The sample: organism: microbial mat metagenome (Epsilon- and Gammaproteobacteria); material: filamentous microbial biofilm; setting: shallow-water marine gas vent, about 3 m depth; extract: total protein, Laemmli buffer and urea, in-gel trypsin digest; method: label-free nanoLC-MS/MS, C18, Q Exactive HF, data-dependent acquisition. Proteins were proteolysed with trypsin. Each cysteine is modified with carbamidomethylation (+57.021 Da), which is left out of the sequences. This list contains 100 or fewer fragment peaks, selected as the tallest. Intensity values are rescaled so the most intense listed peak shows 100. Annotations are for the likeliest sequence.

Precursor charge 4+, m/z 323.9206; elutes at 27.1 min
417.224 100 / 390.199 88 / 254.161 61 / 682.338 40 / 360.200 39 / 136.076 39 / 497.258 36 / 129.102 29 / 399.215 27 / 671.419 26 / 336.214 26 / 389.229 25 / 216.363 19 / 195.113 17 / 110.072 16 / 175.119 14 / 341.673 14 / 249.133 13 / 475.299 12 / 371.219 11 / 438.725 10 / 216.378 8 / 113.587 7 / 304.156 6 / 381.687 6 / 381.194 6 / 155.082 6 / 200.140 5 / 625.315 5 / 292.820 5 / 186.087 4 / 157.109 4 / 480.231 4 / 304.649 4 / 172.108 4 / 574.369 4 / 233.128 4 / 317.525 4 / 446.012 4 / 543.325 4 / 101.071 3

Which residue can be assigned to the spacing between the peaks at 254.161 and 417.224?
The spacing comes out at 163.063. That corresponds to tyrosine (Y), residue mass 163.063.

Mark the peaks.
175.119 = y1 +R, 360.200 = y3 +GQ, 497.258 = y4 +H, 249.133 = y4^2, 625.315 = y5 +Q, 682.338 = y6 +G, 341.673 = y6^2, 390.199 = y7^2 +P, 438.725 = y8^2 +P, 292.820 = y8^3, 254.161 = b2 +RP, 417.224 = b3 +Y, 157.109 = y1-H2O, 480.231 = y4-NH3, 304.649 = y5-NH3^2, 381.687 = y7-NH3^2, 399.215 = b3-H2O, 389.229 = a3, 155.082 = internal-PG, 186.087 = internal-GQ, 195.113 = internal-PP, 101.071 = imm Q, 110.072 = imm H, 136.076 = imm Y

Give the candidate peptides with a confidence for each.
RPYPPGQHGQR (secure)

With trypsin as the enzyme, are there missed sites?
No missed cleavages.

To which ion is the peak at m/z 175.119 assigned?
m/z 175.119 represents y1, namely the last residue (R), charge 1+.

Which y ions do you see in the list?
y1, y3, y4, y5, y6, y7 and y8.

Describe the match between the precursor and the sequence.
Expected m/z 323.9206; deviation -0.1 ppm.